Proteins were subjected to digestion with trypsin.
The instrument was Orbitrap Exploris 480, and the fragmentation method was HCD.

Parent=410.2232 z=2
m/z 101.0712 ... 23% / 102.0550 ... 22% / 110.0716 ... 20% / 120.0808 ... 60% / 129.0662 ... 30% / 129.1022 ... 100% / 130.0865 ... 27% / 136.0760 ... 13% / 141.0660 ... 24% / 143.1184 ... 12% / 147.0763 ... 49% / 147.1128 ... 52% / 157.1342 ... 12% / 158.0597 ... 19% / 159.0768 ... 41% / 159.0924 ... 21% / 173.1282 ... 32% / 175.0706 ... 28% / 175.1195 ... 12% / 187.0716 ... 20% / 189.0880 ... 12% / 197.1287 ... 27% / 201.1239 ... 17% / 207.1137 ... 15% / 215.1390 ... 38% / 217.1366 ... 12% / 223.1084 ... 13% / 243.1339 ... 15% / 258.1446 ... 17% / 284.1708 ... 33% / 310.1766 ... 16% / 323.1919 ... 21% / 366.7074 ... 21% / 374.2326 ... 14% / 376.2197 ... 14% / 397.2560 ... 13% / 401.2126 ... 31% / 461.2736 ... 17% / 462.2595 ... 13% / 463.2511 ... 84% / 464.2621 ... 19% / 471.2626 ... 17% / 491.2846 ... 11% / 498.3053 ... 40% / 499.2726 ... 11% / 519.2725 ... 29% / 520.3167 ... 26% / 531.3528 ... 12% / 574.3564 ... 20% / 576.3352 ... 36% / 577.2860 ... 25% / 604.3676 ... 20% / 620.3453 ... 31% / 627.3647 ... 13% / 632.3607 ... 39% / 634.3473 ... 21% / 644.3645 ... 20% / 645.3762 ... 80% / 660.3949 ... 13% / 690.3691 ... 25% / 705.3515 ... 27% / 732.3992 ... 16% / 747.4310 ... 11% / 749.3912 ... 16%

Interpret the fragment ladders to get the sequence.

The precursor m/z of 410.2232 at charge 2+ translates to a neutral mass of 818.432 Da.

Reading from the C-terminal end, the y series starts at water plus a proton (19.018):
y1 147.1128: +128.0950 = K
y2 284.1708: +137.0580 = H
y3 397.2560: +113.0852 = L/I
y4 498.3053: +101.0493 = T
y5 645.3762: +147.0709 = F
y6 732.3992: +87.0230 = S
MH+ - last y ion: 87.04 = S

The peptide in the match is SSFTIHK, at 818.429 Da by calculation. The ladders do not distinguish L from I.

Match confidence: 99%
What each peak is: y1 147.1128, y2 284.1708, y3 397.2560, y4 498.3053, y5 645.3762, y5++ 323.1919, y6 732.3992, y6++ 366.7074, b2 175.0706, y1-H2O 129.1022, y1-NH3 130.0865, y5-H2O 627.3647, a2 147.0763, p-H2O++ 401.2126, imm(H) 110.0716, imm(F) 120.0808